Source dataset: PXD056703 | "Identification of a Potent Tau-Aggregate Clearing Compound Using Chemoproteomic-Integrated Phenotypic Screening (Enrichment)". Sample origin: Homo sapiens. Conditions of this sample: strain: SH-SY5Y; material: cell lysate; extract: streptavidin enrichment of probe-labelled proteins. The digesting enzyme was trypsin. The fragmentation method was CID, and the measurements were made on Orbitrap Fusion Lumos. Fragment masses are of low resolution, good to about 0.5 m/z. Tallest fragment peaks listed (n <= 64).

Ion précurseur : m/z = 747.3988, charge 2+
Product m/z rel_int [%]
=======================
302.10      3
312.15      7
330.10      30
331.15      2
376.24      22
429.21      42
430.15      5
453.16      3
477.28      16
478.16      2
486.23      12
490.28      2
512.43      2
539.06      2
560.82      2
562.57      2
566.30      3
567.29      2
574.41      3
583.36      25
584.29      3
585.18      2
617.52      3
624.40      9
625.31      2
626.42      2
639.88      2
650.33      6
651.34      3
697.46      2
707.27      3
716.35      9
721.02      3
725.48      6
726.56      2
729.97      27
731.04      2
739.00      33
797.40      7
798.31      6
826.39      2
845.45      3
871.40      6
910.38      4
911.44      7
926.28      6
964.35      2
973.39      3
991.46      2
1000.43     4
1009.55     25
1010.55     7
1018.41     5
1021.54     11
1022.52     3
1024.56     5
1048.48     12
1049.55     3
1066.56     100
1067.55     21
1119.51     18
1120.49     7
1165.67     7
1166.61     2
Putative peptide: ELEVLLM[Oxidation]C[Carbamidomethyl]NK[TMT6plex]
Posterior probability: 90%
Modified residues: oxidation on M7, carbamidomethylation on C8 and a TMT 6/10/11-plex tag on K10
Error: -0.1 ppm
Explained intensity: 10%
Bonds covered: 7 of 9
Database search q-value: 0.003
From protein: Large ribosomal subunit protein eL32 (RPL32, P62910)
Residues: 84-93
Protein's organism: Homo sapiens
Interpreted peaks: y1 at 376.24, y4 at 797.40, y3 at 650.33, y5 at 910.38, y3 M+1 at 651.34, b4-H2O at 453.16, b5-H2O at 566.30, b6 at 697.46, y6^2 at 512.43, y8^2 at 626.42, y2 at 490.28, b7-H2O at 826.39